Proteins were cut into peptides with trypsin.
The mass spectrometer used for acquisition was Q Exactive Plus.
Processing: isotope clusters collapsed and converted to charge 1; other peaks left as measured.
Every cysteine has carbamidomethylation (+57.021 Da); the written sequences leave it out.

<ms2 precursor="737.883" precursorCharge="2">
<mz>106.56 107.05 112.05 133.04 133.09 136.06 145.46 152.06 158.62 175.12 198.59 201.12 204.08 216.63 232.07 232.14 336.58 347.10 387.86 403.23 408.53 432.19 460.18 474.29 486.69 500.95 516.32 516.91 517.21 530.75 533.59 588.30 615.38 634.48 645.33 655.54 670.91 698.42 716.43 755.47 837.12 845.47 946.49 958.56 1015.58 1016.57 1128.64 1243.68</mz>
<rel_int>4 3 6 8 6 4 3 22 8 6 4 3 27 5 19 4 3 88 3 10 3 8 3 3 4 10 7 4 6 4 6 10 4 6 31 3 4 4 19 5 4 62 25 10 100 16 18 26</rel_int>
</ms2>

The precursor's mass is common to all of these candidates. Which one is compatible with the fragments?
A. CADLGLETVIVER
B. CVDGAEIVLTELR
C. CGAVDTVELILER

Selected: A, CADLGLETVIVER.

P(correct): 0.99
Fragment ions: 133.04 is a(1)+, 175.12 is y(1)+, 201.12 is internal-TV, 204.08 is a(2)+, 232.07 is b(2)+, 347.10 is b(3)+, 403.23 is y(3)+, 432.19 is a(4)+, 460.18 is b(4)+, 516.32 is y(4)+, 517.21 is b(5)+, 615.38 is y(5)+, 698.42 is y(6)-H2O+, 716.43 is y(6)+, 845.47 is y(7)+, 958.56 is y(8)+, 1015.58 is y(9)+, 1243.68 is y(11)+